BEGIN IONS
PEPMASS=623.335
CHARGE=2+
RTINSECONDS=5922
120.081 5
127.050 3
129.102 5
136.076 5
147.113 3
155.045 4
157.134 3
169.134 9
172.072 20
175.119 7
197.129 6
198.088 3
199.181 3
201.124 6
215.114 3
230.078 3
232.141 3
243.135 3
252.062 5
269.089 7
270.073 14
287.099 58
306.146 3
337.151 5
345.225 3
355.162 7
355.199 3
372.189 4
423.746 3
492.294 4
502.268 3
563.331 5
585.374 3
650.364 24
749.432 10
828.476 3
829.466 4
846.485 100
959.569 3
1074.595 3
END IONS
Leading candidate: GNDLPVSAFLGR 0.99
PTMs: none; Molecular formula: C55H88N16O17; Explained intensity: 84%; Protein: Pyruvate synthase (nifJ, D5RDA3); Protein's organism: Fusobacterium nucleatum; Observed mass: 1244.655 Da; Order not shown by the fragments: G1-N2
Assigned peaks:
y(8) 846.485
b(3) 287.099
y(6) 650.364
b(2) 172.072
b(3)-17 270.073
y(7) 749.432
internal-PV-28 169.134
b(3)-18 269.089
y(1) 175.119
internal-PV 197.129
y(5) 563.331
Imm-F 120.081
b(2)-17 155.045
y(4) 492.294
y(8)-17 829.466
y(2)-17 215.114
y(9) 959.569
internal-PVSAF 502.268
y(2) 232.141
internal-ND 230.078
internal-PVSA 355.199
y(10) 1074.595
y(8)^2 423.746
y(3) 345.225
y(8)-18 828.476
internal-SAF 306.146

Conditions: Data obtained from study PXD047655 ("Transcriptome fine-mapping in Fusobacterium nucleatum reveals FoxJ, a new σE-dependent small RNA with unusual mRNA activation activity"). The biological source of the sample is Fusobacterium nucleatum subsp. nucleatum ATCC 23726. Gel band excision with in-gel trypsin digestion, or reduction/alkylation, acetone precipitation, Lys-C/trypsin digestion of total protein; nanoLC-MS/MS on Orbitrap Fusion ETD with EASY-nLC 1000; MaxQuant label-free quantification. Sample conditions: strain: ATCC 23726; material: cells; genome: NZ_CP028109.1. Peptides were produced with trypsin as the protease. Instrument: Orbitrap Fusion (fragmentation by HCD).